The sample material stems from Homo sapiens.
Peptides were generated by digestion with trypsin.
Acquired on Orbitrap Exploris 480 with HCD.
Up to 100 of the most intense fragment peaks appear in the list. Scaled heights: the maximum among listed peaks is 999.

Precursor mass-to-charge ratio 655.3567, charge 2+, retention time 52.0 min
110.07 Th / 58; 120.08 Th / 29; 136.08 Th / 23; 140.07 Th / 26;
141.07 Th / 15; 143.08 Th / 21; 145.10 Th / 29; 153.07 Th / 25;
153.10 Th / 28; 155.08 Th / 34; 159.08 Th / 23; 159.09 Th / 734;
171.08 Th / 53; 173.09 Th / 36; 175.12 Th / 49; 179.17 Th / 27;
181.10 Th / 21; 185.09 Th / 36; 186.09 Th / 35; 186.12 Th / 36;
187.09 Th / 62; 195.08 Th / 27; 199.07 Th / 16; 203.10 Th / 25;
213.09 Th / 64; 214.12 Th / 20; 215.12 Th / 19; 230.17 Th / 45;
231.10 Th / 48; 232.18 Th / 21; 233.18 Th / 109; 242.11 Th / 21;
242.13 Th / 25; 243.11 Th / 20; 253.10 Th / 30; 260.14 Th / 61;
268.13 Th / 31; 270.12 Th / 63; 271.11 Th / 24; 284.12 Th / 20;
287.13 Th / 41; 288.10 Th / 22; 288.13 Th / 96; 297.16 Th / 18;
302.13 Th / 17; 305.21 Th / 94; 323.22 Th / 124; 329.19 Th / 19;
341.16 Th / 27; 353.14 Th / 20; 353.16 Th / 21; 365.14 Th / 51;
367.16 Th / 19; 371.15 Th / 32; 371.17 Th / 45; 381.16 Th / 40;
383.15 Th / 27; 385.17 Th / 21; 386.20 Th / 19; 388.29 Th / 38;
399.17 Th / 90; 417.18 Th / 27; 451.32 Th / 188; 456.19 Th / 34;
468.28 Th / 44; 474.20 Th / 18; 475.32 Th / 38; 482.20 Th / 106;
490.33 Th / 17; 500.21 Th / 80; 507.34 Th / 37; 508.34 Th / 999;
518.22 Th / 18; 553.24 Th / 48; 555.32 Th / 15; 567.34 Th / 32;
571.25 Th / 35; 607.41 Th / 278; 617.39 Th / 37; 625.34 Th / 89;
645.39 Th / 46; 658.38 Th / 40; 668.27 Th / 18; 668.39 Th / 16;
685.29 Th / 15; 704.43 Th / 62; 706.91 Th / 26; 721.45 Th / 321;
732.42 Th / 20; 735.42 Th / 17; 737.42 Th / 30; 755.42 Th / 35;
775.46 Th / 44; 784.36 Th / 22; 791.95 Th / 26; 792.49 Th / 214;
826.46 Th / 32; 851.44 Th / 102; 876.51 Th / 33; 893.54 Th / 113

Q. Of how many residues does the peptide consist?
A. The peptide is 9 residues long.

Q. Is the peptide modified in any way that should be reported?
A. Yes. Modification list: a TMTpro tag on K9.

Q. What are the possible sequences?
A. ETWTANVGK[TMTpro]
Confidence: high, 99%

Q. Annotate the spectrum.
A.
- TA-CO internal, 145.10
- TA-H2O internal, 155.08
- imm(W), 159.09
- TA internal, 173.09
- AN internal, 186.09
- NV-CO internal, 186.12
- a(2), 203.10
- b(2)-H2O, 213.09
- NV internal, 214.12
- b(2), 231.10
- TW-CO internal, 260.14
- TW-H2O internal, 270.12
- TAN internal, 287.13
- TW internal, 288.13
- whole tag, 305.21
- TANV internal, 386.20
- b(3)-H2O, 399.17
- b(3), 417.18
- y(1), 451.32
- y(2)-H2O, 490.33
- b(4)-H2O, 500.21
- y(2), 508.34
- b(4), 518.22
- b(5)-H2O, 571.25
- y(3), 607.41
- b(6)-H2O, 685.29
- y(4)-NH3, 704.43
- y(4), 721.45
- y(5)-NH3, 775.46
- b(7)-H2O, 784.36
- y(5), 792.49
- y(6)-NH3, 876.51
- y(6), 893.54

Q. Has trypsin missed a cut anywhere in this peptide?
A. No missed sites.

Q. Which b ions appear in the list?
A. b2, b3 and b4.

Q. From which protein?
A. Prothrombin (F2, P00734), residues 509 to 517.